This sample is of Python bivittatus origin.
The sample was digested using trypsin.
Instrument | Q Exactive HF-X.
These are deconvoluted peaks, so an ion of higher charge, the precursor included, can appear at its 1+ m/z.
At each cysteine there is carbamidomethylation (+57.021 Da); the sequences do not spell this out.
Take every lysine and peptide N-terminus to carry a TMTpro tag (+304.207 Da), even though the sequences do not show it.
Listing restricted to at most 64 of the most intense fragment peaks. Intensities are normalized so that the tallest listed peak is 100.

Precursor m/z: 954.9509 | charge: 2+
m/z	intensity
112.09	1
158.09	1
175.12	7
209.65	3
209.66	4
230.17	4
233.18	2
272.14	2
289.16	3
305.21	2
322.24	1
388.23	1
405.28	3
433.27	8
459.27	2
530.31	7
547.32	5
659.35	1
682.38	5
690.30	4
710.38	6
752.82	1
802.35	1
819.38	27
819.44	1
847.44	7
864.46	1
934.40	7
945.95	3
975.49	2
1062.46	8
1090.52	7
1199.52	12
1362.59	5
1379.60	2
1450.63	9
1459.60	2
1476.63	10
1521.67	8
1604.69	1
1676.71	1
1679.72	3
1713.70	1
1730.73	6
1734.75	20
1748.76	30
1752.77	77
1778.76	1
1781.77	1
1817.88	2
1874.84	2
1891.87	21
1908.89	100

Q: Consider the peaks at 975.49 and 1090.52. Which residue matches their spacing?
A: The interval measures 115.03 and matches aspartate (D), residue mass 115.03.

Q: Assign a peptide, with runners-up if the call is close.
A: QNYHQDCEAAVNR
Probability: 0.99

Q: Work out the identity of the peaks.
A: 1908.89 precursor; 819.38 y7; 1199.52 y10; 1476.63 y12; 1450.63 b9; 433.27 b1; 1521.67 b10; 1062.46 y9; 1090.52 b6; 530.31 y5; 175.12 y1; 934.40 y8; 847.44 b4; 710.38 b3; 547.32 b2; 1362.59 y11; 682.38 a3; 690.30 b8^2; 289.16 y2; 405.28 a1; 945.95 precursor-H2O^2; 305.21 cleaved tag; 1459.60 y12-NH3; 975.49 b5; 459.27 y4; 272.14 y2-NH3; 1379.60 b8; 659.35 y6; 388.23 y3; 819.44 a4; 112.09 immonium R-NH3; 752.82 b10-NH3^2; 802.35 y7-NH3; 158.09 y1-NH3